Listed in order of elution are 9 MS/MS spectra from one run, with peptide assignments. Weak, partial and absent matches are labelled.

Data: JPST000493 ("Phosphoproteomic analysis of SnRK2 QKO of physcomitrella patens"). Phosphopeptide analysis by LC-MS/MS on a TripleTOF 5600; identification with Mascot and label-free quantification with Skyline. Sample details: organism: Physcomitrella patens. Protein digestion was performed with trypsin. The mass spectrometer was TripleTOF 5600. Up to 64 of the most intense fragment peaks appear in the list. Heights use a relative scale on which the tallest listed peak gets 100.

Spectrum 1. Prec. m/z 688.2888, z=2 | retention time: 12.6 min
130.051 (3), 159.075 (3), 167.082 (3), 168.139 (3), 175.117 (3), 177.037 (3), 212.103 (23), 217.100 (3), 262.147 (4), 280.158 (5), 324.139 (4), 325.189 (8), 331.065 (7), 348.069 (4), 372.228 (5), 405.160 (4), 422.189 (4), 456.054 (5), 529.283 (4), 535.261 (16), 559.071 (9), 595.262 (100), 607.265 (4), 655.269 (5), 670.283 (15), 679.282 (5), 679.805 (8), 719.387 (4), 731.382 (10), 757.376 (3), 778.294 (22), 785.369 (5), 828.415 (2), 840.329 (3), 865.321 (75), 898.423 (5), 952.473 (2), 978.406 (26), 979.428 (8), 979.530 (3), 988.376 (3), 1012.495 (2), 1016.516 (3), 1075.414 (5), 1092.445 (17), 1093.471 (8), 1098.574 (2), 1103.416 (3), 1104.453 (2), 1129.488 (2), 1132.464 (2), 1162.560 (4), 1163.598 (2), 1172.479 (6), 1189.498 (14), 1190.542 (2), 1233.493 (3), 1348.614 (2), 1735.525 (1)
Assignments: 175.117 y1, 262.147 y2, 535.261 y4, 778.294 y5, 865.321 y6, 978.406 y7, 1092.445 y8, 1189.498 y9, 1075.414 y8-NH3, 1172.479 y9-NH3, 159.075 a2, 679.282 precursor-H2O(2+), 212.103 PN internal, 331.065 SY[+79.9663] internal
Peptide candidates:
1. GEPNISY[+79.9663]IC[+57.0215]SR (confidence 99%)

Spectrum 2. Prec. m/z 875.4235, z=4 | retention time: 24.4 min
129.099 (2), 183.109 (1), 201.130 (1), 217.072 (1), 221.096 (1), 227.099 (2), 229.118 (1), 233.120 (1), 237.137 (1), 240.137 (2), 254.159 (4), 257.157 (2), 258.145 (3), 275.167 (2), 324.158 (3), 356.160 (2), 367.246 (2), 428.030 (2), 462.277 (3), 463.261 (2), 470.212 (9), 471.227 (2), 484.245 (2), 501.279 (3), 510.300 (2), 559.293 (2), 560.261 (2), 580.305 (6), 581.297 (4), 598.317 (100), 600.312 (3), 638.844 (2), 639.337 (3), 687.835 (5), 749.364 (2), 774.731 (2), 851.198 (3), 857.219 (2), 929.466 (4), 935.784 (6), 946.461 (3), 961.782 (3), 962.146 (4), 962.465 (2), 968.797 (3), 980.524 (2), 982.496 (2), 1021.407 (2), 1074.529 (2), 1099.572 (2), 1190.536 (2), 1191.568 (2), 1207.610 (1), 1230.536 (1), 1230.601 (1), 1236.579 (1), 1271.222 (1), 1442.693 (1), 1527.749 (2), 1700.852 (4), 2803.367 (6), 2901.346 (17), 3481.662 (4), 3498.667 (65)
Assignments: 275.167 y2, 598.317 y5, 1099.572 y10, 1191.568 y22(2+), 254.159 b2, 367.246 b3, 687.835 b12(2+), 929.466 b25(3+), 2901.346 b26, 258.145 y2-NH3, 484.245 y4-NH3, 580.305 y5-H2O, 581.297 y5-NH3, 980.524 y9-H2O, 237.137 b2-NH3, 510.300 b9-H3PO4(2+), 638.844 b12-H3PO4(2+), 982.496 b18-H3PO4(2+), 2803.367 b26-H3PO4, 1442.693 b26-NH3(2+), 3498.667 precursor, 229.118 VE internal, 324.158 PPE internal
Peptide candidates:
1. RPLKPS[+79.9663]RSDAADM[+15.9949]LAQVESNHTVVSDPPEQK (confidence 45%)
2. RPLKPSRS[+79.9663]DAADM[+15.9949]LAQVESNHTVVSDPPEQK (confidence 40%)

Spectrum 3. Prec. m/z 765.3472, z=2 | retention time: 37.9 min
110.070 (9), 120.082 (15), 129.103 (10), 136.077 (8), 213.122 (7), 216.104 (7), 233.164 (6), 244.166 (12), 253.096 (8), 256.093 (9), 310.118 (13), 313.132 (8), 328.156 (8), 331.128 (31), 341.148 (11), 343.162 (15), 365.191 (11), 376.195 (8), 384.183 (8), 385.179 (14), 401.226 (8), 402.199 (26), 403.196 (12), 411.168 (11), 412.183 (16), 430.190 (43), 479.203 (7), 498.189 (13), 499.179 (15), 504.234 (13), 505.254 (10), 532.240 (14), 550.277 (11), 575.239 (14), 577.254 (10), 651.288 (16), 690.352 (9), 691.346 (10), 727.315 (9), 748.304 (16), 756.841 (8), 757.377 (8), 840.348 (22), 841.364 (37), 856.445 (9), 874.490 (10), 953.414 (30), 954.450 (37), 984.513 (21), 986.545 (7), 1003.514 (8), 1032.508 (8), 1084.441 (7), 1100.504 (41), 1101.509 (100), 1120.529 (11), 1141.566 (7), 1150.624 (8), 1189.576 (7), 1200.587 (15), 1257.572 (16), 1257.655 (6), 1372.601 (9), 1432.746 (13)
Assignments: 244.166 y2, 411.168 y3, 498.189 y4, 840.348 y7, 1100.504 y9, 331.128 b4, 430.190 b5, 577.254 b6, 690.352 b7, 1032.508 b10, 129.103 y1-H2O, 256.093 b3-H2O, 412.183 b5-H2O, 1101.509 b11-H2O, 402.199 a5, 756.841 precursor-NH3(2+), 343.162 NEV internal, 120.082 immonium F
Peptide candidates:
1. ASDGVFLNEVSS[+79.9663]PK (confidence 95%)

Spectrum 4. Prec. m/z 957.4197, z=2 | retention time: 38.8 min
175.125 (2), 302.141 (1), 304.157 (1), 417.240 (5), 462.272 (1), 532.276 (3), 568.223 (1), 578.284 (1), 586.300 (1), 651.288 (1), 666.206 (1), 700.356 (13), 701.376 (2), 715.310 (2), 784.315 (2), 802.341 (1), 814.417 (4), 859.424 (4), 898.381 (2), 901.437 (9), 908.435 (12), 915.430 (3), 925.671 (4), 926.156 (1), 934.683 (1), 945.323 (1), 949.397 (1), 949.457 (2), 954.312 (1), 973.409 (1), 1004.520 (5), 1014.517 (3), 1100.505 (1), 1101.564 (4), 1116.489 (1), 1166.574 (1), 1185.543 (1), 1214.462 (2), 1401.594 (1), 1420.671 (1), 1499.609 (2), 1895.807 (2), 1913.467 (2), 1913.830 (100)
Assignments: 304.157 y2, 417.240 y3, 532.276 y4, 700.356 y6, 814.417 y7, 901.437 y8, 1014.517 y9, 1499.609 y13, 1214.462 b11, 715.310 b7-H2O, 802.341 b8-H3PO4, 915.430 b9-H3PO4, 949.397 b9-CH4SO, 1116.489 b11-H3PO4, 908.435 precursor-H3PO4(2+), 1913.830 precursor
Peptide candidates:
1. LSVDGNM[+15.9949]S[+79.9663]ISNPADLER (confidence 60%)
2. LS[+79.9663]VDGNM[+15.9949]SISNPADLER (confidence 35%)

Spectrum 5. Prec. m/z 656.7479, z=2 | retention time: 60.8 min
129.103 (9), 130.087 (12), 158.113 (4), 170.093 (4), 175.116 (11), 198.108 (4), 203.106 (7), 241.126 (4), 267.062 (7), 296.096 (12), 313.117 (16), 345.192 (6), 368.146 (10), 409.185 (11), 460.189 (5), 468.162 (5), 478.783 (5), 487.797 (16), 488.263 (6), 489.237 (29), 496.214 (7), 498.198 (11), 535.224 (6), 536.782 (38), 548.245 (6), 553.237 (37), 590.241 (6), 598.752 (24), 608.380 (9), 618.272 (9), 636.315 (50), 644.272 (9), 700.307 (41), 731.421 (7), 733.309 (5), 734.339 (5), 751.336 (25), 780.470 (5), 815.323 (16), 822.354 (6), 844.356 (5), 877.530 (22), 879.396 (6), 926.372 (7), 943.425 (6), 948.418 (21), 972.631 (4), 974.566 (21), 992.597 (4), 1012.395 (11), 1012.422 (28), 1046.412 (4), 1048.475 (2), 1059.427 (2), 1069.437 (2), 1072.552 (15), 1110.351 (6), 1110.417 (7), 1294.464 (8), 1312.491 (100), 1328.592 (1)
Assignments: 175.116 y1, 409.185 y3, 496.214 y4, 553.237 y5, 700.307 y6, 815.323 y7, 203.106 b2, 489.237 y5-CH4SO, 535.224 y5-H2O, 751.336 y7-CH4SO, 879.396 y8-CH4SO, 926.372 y8-NH3, 1012.422 y9-H3PO4
Peptide candidates:
1. TTS[+79.9663]QDFGSSM[+15.9949]R (confidence 95%)

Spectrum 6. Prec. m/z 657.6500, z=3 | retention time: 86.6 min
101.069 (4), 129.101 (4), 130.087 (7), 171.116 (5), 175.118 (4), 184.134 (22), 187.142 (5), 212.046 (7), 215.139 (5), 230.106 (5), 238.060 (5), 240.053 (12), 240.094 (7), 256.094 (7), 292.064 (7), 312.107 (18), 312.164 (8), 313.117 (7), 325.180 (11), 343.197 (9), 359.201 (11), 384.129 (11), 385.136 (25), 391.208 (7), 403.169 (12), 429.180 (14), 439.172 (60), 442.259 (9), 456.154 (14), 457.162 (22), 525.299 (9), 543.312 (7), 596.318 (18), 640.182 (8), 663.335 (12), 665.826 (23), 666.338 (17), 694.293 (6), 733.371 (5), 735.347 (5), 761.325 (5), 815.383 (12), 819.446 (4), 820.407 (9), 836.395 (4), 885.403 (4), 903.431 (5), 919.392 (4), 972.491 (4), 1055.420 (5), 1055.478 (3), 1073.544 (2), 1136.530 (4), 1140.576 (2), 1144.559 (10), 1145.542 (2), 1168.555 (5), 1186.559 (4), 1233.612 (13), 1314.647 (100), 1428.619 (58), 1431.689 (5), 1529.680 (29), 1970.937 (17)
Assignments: 175.118 y1, 359.201 y3, 694.293 y6, 1428.619 y13, 1529.680 y14, 215.139 b2, 343.197 b3, 442.259 b4, 543.312 b5, 1140.576 b11, 596.318 y6-H3PO4, 733.371 y7-H3PO4, 820.407 y8-H3PO4, 1136.530 y11-H3PO4, 1233.612 y12-H3PO4, 665.826 y13-H3PO4(2+), 1431.689 y14-H3PO4, 525.299 b5-H2O, 187.142 a2, 1970.937 precursor, 101.069 immonium Q
Peptide candidates:
1. LTQVTPPSTQSHPAS[+79.9663]PSR (confidence 95%)

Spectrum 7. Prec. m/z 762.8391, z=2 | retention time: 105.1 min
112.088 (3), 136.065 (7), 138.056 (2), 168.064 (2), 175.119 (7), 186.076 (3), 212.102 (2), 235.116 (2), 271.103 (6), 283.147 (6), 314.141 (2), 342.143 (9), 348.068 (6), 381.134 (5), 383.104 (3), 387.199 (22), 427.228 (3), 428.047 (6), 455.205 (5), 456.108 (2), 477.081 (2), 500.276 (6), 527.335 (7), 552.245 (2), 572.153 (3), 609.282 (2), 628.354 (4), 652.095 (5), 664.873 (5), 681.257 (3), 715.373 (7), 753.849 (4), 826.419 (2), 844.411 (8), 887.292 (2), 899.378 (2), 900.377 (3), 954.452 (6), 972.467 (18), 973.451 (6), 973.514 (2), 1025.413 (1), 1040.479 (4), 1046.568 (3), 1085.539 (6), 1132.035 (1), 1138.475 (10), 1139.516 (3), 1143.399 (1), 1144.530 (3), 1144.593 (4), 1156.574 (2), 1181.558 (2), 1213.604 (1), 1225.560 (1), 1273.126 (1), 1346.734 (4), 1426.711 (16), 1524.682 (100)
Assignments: 175.119 y1, 387.199 y3, 500.276 y4, 715.373 y6, 844.411 y7, 972.467 y8, 1085.539 y9, 1156.574 y10, 681.257 b6, 1138.475 b10, 826.419 y7-H2O, 954.452 y8-H2O, 271.103 b3-H3PO4, 342.143 b4-H3PO4
Peptide candidates:
1. S[+79.9663]NSAIQESQIPDR (confidence 60%)
2. SNS[+79.9663]AIQESQIPDR (confidence 35%)

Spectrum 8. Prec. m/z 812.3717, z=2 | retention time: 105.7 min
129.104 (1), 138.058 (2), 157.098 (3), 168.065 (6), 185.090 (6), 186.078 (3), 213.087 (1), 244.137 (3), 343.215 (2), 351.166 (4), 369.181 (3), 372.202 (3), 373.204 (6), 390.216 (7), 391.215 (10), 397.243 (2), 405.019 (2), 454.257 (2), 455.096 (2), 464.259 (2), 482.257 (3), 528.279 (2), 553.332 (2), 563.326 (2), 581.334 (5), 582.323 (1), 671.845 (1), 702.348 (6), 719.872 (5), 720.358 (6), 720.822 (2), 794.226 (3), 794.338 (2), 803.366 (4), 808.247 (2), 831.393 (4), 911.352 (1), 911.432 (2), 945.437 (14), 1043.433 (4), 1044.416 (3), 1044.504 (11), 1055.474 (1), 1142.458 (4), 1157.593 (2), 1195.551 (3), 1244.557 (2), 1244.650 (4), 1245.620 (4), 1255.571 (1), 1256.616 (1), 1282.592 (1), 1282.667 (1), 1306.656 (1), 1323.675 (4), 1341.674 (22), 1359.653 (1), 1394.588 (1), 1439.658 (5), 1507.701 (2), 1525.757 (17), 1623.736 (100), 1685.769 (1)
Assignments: 1043.433 y9, 1255.571 y11, 1439.658 y13, 185.090 b2, 369.181 b4, 482.257 b5, 581.334 b6, 911.432 b9, 244.137 y2-H3PO4, 343.215 y3-H3PO4, 528.279 y5-H3PO4, 702.348 y7-H3PO4, 831.393 y8-H3PO4, 911.352 y8-H2O, 945.437 y9-H3PO4, 1044.504 y10-H3PO4, 1157.593 y11-H3PO4, 1341.674 y13-H3PO4, 719.872 y14-H3PO4(2+), 351.166 b4-H2O, 464.259 b5-H2O, 563.326 b6-H2O, 157.098 a2, 553.332 a6, 803.366 precursor-H2O(2+), 1623.736 precursor, 397.243 PSIV internal
Peptide candidates:
1. SPPSIVNESSGQVS[+79.9663]R (confidence 85%)
2. SPPSIVNESS[+79.9663]GQVSR (confidence 5%)
3. SPPSIVNES[+79.9663]SGQVSR (confidence 5%)

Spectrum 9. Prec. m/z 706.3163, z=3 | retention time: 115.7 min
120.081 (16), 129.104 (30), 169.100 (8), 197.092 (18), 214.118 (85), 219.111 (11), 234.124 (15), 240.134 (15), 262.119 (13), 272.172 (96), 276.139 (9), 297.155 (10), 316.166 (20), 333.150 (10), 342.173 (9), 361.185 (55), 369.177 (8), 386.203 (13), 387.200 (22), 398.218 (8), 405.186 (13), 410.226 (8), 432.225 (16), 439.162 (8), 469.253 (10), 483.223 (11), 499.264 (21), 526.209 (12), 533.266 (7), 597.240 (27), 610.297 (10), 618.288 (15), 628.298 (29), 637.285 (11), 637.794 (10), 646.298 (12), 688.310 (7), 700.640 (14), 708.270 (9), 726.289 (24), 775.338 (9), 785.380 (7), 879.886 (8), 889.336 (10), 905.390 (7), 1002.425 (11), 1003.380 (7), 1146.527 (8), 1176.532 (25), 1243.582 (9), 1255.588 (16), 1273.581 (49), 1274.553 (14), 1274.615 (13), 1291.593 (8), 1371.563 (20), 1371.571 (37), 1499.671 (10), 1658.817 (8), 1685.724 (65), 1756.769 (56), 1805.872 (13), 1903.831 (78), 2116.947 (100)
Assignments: 272.172 y2, 439.162 y3, 526.209 y4, 597.240 y5, 726.289 y6, 889.336 y7, 1003.380 y8, 1371.563 y12, 1499.671 y13, 1685.724 y15, 1756.769 y16, 1903.831 y17, 214.118 b2, 361.185 b3, 432.225 b4, 618.288 b6, 499.264 y5-H3PO4, 628.298 y6-H3PO4, 708.270 y6-H2O, 1176.532 y11-H3PO4, 1273.581 y12-H3PO4, 637.285 y12-H3PO4(2+), 1805.872 y17-H3PO4, 197.092 b2-NH3, 700.640 precursor-NH3(3+), 2116.947 precursor, 219.111 FA internal, 234.124 NF-CO internal, 262.119 NF internal, 369.177 PPSS internal, 386.203 AGEK internal, 483.223 PPSSN internal, 120.081 immonium F
Peptide candidates:
1. VNFAGEKPPSSNYEASS[+79.9663]PR (confidence 95%)